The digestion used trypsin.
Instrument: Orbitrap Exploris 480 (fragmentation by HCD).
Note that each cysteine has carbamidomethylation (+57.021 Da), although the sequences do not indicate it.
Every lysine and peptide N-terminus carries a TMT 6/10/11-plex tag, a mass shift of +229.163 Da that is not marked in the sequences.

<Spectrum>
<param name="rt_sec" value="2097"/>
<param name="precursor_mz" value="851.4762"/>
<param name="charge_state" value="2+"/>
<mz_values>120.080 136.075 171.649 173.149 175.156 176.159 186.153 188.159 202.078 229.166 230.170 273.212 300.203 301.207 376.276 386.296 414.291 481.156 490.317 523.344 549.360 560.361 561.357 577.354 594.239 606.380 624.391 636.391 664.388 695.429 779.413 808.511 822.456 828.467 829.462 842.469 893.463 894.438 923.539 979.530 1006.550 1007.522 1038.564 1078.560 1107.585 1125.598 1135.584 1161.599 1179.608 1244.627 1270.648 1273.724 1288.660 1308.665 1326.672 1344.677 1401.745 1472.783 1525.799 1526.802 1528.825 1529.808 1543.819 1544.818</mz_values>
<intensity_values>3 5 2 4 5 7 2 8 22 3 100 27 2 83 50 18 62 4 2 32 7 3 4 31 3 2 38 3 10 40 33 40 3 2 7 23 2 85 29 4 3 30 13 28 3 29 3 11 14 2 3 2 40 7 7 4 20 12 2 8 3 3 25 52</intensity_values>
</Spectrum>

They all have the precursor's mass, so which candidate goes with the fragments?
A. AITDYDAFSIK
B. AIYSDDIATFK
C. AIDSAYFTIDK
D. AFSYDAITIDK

Candidate B: AIYSDDIATFK.

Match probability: 99%
Annotated peaks: [(376.28, "y1"), (523.34, "y2"), (624.39, "y3"), (695.43, "y4"), (808.51, "y5"), (923.54, "y6"), (1038.56, "y7"), (1125.60, "y8"), (1288.66, "y9"), (1401.75, "y10"), (301.21, "b1"), (414.29, "b2"), (577.35, "b3"), (664.39, "b4"), (779.41, "b5"), (894.44, "b6"), (1007.52, "b7"), (1078.56, "b8"), (1179.61, "b9"), (1326.67, "b10"), (606.38, "y3-H2O"), (1107.59, "y8-H2O"), (1270.65, "y9-H2O"), (1161.60, "b9-H2O"), (1308.67, "b10-H2O"), (273.21, "a1"), (386.30, "a2"), (549.36, "a3"), (636.39, "a4"), (979.53, "a7"), (842.47, "parent-H2O++"), (481.16, "internal-YSDD"), (120.08, "imm. F"), (136.08, "imm. Y"), (230.17, "tag ion")]